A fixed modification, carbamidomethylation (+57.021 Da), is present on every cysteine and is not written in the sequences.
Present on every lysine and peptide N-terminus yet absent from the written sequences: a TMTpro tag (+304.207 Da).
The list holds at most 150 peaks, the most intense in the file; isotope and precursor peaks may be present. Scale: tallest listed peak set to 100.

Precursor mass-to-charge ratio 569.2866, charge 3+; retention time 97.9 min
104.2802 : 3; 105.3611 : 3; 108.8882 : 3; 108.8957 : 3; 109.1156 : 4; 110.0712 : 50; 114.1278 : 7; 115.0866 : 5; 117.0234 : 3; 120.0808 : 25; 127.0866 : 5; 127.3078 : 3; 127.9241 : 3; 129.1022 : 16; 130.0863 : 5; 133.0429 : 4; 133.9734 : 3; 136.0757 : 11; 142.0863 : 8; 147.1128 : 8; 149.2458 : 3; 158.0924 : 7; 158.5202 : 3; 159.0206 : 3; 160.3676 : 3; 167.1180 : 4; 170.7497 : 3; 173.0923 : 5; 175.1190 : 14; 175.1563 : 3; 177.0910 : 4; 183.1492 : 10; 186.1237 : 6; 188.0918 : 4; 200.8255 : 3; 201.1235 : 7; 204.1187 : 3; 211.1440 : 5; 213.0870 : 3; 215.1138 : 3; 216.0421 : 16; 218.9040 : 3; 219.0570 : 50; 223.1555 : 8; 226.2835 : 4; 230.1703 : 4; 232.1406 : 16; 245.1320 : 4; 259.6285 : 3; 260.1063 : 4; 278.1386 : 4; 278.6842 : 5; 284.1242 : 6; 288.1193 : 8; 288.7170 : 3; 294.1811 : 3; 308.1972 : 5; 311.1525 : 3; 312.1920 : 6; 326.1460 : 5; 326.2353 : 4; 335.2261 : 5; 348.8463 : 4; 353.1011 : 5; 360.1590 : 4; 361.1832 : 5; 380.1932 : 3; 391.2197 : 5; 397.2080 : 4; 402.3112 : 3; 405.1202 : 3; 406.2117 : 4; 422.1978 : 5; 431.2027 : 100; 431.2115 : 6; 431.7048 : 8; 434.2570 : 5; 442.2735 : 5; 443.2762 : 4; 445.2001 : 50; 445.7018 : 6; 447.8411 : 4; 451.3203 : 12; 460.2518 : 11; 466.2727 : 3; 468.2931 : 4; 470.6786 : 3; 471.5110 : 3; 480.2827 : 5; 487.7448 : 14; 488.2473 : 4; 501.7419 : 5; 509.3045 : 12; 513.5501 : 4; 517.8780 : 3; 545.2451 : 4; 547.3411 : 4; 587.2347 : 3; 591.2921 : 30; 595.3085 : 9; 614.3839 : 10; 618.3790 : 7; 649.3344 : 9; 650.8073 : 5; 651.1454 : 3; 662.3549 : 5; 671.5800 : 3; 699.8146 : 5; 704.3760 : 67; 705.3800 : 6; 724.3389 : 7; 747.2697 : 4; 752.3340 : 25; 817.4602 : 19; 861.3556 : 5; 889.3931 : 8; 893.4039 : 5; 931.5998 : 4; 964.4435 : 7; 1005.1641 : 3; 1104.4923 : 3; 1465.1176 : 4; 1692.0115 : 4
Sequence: FGY(ph)HIIMVEGR
Confidence in the match: 99%
Modifications: phosphorylation on Y3; Theoretical neutral mass: 1704.8384 Da; Error: -0.2 ppm; Matched intensity: 39%; Backbone bonds with an ion: 9 of 10; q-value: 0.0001; Measured neutral mass: 1704.838 Da
Assignments:
y6: 704.3760
b4 2+: 445.2001
immonium H: 110.0712
y5: 591.2921
b3: 752.3340
immonium F: 120.0808
y7: 817.4602
y2: 232.1406
immonium Y(ph): 216.0421
y1: 175.1190
b2: 509.3045
immonium Y: 136.0757
y4: 460.2518
b4: 889.3931
a3: 724.3389
y1-NH3: 158.0924
b4 2+ isotope: 445.7018
y6 isotope: 705.3800
b5 2+: 501.7419
y3: 361.1832
int. MVE: 360.1590
y2-NH3: 215.1138

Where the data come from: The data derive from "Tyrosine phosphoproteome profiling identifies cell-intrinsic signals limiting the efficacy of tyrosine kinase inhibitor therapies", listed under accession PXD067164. The sample was sourced from Homo sapiens. The sample: material: cultured cancer cells; medium: RPMI-1640 with 10% FBS; extract: phosphotyrosine peptide immunoprecipitation then Fe-NTA enrichment. Proteolysis was carried out with trypsin. Mass spectrometer: Orbitrap Exploris 480. Fragmentation method: HCD.